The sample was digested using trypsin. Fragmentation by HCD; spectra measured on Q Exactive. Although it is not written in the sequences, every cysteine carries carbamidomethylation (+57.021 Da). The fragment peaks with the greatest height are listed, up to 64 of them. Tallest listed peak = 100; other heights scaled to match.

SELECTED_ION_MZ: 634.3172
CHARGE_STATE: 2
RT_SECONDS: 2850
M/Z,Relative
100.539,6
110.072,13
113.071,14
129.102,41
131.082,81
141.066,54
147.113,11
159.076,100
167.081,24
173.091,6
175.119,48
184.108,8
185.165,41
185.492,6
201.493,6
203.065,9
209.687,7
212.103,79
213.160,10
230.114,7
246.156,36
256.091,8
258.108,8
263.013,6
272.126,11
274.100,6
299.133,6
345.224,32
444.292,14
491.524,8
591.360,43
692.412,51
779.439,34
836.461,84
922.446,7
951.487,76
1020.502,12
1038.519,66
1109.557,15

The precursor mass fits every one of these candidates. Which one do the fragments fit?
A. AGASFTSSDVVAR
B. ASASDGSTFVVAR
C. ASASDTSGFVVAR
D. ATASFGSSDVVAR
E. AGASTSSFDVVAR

Choice B (ASASDGSTFVVAR). The number of matched b and y ions is 4 for A, 13 for B, 11 for C, 5 for D and 4 for E.

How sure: 99%
Assigned peaks: 159.076: b2, 836.461: y8, 131.082: a2, 212.103: b3-H2O, 951.487: y9, 1038.519: y10, 141.066: b2-H2O, 692.412: y6, 175.119: y1, 591.360: y5, 246.156: y2, 779.439: y7, 345.224: y3, 1109.557: y11, 444.292: y4, 1020.502: y10-H2O, 203.065: SD internal, 230.114: b3, 299.133: b4-H2O